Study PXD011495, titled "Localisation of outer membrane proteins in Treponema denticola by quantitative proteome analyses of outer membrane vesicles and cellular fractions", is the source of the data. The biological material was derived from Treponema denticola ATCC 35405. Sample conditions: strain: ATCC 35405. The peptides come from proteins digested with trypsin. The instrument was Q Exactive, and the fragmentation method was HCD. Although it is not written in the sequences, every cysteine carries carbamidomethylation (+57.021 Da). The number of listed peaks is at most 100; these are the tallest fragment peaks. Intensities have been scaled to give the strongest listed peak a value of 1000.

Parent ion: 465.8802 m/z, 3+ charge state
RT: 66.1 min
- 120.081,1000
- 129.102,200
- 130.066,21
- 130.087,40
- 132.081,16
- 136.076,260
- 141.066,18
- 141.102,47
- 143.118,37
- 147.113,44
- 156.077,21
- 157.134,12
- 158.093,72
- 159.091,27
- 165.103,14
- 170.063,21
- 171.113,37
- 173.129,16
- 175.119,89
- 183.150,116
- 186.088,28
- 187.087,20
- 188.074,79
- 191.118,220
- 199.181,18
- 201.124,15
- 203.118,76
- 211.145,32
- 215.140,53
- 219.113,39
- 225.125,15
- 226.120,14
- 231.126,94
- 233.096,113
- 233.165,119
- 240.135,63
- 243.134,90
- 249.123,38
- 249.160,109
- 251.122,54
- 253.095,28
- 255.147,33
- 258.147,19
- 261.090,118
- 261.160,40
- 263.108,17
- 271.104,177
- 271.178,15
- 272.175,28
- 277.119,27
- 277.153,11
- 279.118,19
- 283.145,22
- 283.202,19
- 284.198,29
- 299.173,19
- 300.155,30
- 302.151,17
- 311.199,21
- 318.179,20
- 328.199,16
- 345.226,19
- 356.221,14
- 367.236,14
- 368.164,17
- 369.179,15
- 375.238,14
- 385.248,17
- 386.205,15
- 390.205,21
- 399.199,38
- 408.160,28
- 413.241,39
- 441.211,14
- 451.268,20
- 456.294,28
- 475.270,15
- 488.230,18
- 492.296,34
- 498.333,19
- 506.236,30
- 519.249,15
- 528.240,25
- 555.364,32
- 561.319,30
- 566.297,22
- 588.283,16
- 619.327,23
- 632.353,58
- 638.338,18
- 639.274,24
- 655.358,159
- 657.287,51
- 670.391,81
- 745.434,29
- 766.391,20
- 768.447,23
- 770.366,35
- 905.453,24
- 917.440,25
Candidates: {"AFMEFLEEKHD": "99%"}
Mods: none | Chemical formula: C63H90N14O20S | Monoisotopic mass: 1394.6177 Da | Mass error: +0.8 ppm | Bonds covered: 7 of 10 | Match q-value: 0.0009 | Protein: Phosphonopyruvate decarboxylase, putative (TDE_1414, Q73MU3) | Location: 368-378 | Species: Treponema denticola | Precursor neutral mass: 1394.619 Da
Peak annotations:
F immonium: 120.081
a2: 191.118
b2: 219.113
y2-H2O: 253.095
y2: 271.104
internal-EFL: 390.205
y3: 399.199
internal-FME: 408.160
internal-EFLE: 519.249
y4: 528.240
y5-H2O: 639.274
y5: 657.287
y6: 770.366
y7: 917.440